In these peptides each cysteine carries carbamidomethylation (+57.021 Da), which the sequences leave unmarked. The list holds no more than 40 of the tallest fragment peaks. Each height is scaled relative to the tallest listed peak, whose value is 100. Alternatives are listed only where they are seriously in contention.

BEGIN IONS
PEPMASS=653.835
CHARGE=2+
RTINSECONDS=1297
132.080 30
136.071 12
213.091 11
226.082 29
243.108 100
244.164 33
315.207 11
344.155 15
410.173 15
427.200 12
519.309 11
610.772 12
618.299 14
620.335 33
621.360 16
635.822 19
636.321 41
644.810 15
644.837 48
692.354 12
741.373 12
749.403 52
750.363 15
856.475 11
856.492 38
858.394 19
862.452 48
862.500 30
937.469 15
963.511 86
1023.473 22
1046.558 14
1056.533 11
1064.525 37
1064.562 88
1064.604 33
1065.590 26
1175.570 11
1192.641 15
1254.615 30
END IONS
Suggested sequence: NQTTLETFGAPK
Match probability: 0.99
Runners-up: none found
Chemical formula: C57H91N15O20 | Matched intensity: 55% | Bonds covered: 9 of 11 | Source protein: Palmitoyltransferase (T265_10024, A0A074Z3V2) | Location: 205-216 | Organism: Opisthorchis viverrini | Measured neutral mass: 1305.655 Da
Ion assignments: 243.108 b2, 1064.562 y10, 963.511 y9, 749.403 y7, 644.837 parent-H2O^2, 862.452 y8, 620.335 y6, 244.164 y2, 226.082 b2-NH3, 1192.641 y11, 344.155 b3, 1046.558 y10-H2O, 427.200 b4-H2O, 1175.570 y11-NH3, 315.207 y3, 519.309 y5

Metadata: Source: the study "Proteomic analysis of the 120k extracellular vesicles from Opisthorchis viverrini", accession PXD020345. In terms of species, the sample is from Opisthorchis viverrini. Experimental condition: material: 120k extracellular vesicles from adult worm excretory/secretory products; medium: RPMI 1640 with 1% glucose; extract: intravesicular cargo proteins (sonication release); fraction: gel slice 4. Peptides were generated by digestion with trypsin. Note that the instrument was TripleTOF 6600.